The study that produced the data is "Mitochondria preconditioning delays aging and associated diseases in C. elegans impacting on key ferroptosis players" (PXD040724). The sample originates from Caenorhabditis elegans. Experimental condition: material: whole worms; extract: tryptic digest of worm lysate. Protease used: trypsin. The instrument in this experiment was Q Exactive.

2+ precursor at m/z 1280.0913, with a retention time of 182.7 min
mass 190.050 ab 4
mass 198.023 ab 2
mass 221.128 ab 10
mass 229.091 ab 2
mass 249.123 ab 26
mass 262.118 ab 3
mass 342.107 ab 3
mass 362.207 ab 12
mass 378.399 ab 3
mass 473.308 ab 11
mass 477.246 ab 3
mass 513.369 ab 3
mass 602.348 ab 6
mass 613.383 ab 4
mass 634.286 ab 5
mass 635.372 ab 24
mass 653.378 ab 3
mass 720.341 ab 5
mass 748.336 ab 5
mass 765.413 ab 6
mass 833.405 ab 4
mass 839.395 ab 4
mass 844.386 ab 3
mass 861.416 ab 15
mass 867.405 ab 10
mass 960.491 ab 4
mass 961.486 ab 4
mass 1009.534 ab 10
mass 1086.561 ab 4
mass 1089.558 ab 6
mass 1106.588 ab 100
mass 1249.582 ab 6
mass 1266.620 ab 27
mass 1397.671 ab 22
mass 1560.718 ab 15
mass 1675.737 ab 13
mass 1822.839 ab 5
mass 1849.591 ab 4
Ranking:
1) TFIFNNFDYMC(cam)PPFYENIVK | very high
Mods: carbamidomethylation on C11
Calculated mass: 2558.1650 Da
Share of listed intensity explained: 69%
Cleavages seen: 10 of 19
Protein: Tryptophan--tRNA ligase, cytoplasmic (wars-1, G5EDY2)
Location: 181-200
Species: Caenorhabditis elegans
Measured neutral mass: 2558.168 Da
Labelled peaks:
* 221.128 = a2
* 229.091 = int. NN
* 249.123 = b2
* 262.118 = int. FN
* 362.207 = b3
* 473.308 = y4
* 602.348 = y5
* 634.286 = int. PPFYE
* 720.341 = b6-NH3
* 765.413 = y6
* 867.405 = b7-NH3
* 1009.534 = y8
* 1089.558 = y9-NH3
* 1106.588 = y9
* 1249.582 = y10-NH3
* 1266.620 = y10
* 1560.718 = y12
* 1675.737 = y13